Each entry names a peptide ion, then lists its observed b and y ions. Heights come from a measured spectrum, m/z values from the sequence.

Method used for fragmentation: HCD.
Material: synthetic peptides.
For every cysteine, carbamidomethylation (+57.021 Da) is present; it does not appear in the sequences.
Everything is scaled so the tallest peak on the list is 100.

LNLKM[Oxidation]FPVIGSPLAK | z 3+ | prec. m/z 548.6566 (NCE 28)
(685.424 100) "y7"
(572.340 74) "y6"
(763.417 38) "b6"
(430.739 28) "b7++"
(959.538 22) "b8"
(784.493 17) "y8"
(228.134 15) "b2"
(428.287 13) "y4"
(441.276 11) "y9++"
(480.273 11) "b8++"
(343.216 9) "y7++"
(708.918 9) "y13++"
(881.545 9) "y9"
(382.212 8) "b6++"
(515.319 8) "y5"
(765.939 8) "y14++"
(652.376 7) "y12++"
(341.218 4) "b3"
(616.349 4) "b5"
(218.150 3) "y2"
(147.113 2) "y1"
(469.313 2) "b4"
(1028.614 2) "y10"
(514.811 1) "y10++"

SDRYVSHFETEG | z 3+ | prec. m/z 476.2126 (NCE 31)
(561.254 100) "b9++"
(423.199 75) "b7++"
(496.733 55) "b8++"
(611.778 44) "b10++"
(845.390 44) "b7"
(708.331 22) "b6"
(621.299 14) "b5"
(360.153 12) "y6++"
(676.299 12) "b11++"
(522.231 6) "b4"
(359.167 5) "b3"
(992.458 4) "b8"
(205.082 1) "y2"

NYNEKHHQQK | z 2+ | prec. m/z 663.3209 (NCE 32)
(677.348 100) "y5"
(540.289 92) "y4"
(278.114 86) "b2"
(524.768 68) "y8++"
(147.113 64) "y1"
(1048.528 63) "y8"
(606.299 62) "y9++"
(805.443 49) "y6"
(590.268 48) "b9++"
(403.230 47) "y3"
(923.412 43) "b7"
(934.485 35) "y7"
(275.171 24) "y2"

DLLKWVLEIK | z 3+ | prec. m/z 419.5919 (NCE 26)
(787.471 100) "y6"
(502.324 79) "y4"
(514.829 58) "y8++"
(260.197 38) "y2"
(656.377 34) "b5"
(458.287 32) "y7++"
(229.118 25) "b2"
(601.392 25) "y5"
(389.239 21) "y3"
(147.113 9) "y1"
(755.445 9) "b6"
(342.202 6) "b3"

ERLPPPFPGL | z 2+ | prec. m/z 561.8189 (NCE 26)
(837.462 100) "b7"
(286.176 88) "y3"
(345.700 5) "b6++"
(297.174 4) "b5++"
(399.235 4) "b3"
(496.288 4) "b4"
(627.350 3) "y6"
(724.403 3) "y7"
(419.235 2) "b7++"
(467.761 2) "b8++"
(991.536 2) "b9"
(593.341 1) "b5"

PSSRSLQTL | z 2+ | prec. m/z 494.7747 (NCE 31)
(756.400 100) "b7"
(891.489 70) "y8"
(233.150 50) "y2"
(378.704 44) "b7++"
(628.341 42) "b6"
(132.102 39) "y1"
(804.457 26) "y7"
(857.448 22) "b8"
(429.227 18) "b8++"
(185.092 13) "b2"
(314.674 12) "b6++"

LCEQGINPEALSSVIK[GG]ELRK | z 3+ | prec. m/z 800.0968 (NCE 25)
(1063.084 100) "y18++"
(934.534 83) "y16++"
(849.481 62) "y14++"
(998.563 56) "y17++"
(792.459 54) "y13++"
(274.122 53) "b2"
(906.023 26) "y15++"
(403.165 19) "b3"
(701.329 14) "b6"
(531.223 9) "b4"
(588.245 7) "b5"
(1173.695 5) "y9"
(147.113 4) "y1"
(815.372 4) "b7"

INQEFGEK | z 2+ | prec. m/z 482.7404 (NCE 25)
(851.389 100) "y7"
(737.346 68) "y6"
(228.134 28) "b2"
(609.288 23) "y5"
(480.245 21) "y4"
(426.198 15) "y7++"
(333.177 12) "y3"
(147.113 6) "y1"
(356.193 5) "b3"
(369.177 4) "y6++"
(632.304 3) "b5"
(276.155 2) "y2"
(485.235 2) "b4"